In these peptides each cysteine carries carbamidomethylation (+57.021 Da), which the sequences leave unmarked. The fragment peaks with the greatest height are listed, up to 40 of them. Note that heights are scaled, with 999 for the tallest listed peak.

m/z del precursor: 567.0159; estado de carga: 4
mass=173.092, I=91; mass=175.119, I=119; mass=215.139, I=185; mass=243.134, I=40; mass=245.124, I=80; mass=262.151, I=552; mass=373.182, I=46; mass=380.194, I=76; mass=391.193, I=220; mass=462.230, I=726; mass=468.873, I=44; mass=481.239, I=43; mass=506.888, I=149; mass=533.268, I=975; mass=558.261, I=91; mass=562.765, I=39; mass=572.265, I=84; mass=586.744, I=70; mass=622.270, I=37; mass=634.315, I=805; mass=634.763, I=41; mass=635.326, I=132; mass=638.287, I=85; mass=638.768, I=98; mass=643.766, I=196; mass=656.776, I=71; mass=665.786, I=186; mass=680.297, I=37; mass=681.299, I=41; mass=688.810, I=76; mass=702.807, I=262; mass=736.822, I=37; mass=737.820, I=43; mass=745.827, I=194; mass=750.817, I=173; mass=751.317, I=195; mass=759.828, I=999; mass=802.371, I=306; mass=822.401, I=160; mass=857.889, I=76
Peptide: LEHTINNLSASGENLTAAESR, carrying a calcium ion in place of two protons (+37.947 Da) at an undetermined site
ID confidence: good, 90%
Taxon: Bacillus subtilis
Measured neutral mass: 2264.034 Da
Fragment matches:
759.83	b14++
533.27	y5+
634.32	y6+
462.23	y4+
262.15	y2+
702.81	b13++
391.19	y3+
751.32	b14-NH3++
665.79	y13++
215.14	a2+
750.82	b14-H2O++
175.12	y1+
173.09	int. TA
245.12	y2-NH3+
380.19	b3+
857.89	b16-H2O++
656.78	y13-H2O++
586.74	y11++
373.18	y3-H2O+
481.24	b4+
243.13	b2+
622.27	y12++

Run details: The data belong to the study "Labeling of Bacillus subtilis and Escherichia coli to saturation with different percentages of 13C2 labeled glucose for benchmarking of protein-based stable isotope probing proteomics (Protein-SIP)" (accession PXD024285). Species listed for the study: Escherichia coli and Bacillus subtilis subsp. subtilis 6051-HGW. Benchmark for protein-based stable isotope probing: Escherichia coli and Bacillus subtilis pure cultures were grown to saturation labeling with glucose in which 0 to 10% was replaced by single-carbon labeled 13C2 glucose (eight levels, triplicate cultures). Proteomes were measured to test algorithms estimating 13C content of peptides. Recorded for this sample: strain: ATCC 6051; material: cells; medium: Bacillus minimal medium with glucose; treatment: glucose-2-13C labeling; dose: 0% 13C2 glucose (natural abundance). Protease used: trypsin. Fragment spectra were generated by HCD and measured on Q Exactive Plus.